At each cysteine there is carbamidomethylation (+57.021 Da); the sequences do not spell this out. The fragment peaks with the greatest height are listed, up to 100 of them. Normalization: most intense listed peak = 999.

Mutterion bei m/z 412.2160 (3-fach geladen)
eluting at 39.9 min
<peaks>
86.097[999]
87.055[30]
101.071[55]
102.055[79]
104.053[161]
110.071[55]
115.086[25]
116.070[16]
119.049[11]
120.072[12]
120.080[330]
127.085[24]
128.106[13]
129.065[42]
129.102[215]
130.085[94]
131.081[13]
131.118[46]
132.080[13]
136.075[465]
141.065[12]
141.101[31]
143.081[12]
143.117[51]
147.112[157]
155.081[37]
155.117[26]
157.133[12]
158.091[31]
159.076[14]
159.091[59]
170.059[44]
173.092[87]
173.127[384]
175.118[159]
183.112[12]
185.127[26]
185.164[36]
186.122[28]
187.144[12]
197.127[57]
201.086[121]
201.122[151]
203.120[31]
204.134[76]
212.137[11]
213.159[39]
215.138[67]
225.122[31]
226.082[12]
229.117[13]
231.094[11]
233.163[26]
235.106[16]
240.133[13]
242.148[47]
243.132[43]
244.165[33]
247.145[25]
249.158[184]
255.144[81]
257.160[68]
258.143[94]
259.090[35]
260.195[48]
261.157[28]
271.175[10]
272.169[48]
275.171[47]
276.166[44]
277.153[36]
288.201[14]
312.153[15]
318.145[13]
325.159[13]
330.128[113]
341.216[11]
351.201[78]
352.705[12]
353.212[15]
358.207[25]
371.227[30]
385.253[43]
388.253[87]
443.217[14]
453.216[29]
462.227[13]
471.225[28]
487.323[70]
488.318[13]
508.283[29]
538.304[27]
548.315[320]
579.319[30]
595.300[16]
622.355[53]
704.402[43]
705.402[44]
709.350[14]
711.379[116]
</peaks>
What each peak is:
immonium L/I 86.097
immonium Q 101.071
immonium E 102.055
immonium M 104.053
y1-18 129.102
y1-17 130.085
y1 147.112
a2 173.092
b2 201.086
y4^2+ 244.165
y2-18 257.160
y2-17 258.143
y2 275.171
int SMV 318.145
b3 330.128
int VLQ 341.216
y3-17 371.227
y3 388.253
b4 443.217
y4 487.323
y6 705.402
Sequences that fit:
- AEEISSMVLQK (99%)
Chemical formula: C52H91N13O19S | Mass error: -1.1 ppm | Matched intensity: 38% | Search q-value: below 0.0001 | Protein match: Protein heat shock protein Hsp70 (HSP70A, B7FQ84) | Protein's organism: Phaeodactylum tricornutum | Residues whose order the peaks leave open: A1-E2, S6-M7

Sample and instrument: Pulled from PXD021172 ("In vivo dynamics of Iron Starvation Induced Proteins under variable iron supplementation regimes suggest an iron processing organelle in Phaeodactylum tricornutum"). This one is from Phaeodactylum tricornutum. Recorded for this sample: material: cells. Proteolytic enzyme: trypsin. Instrument used: Q Exactive Plus.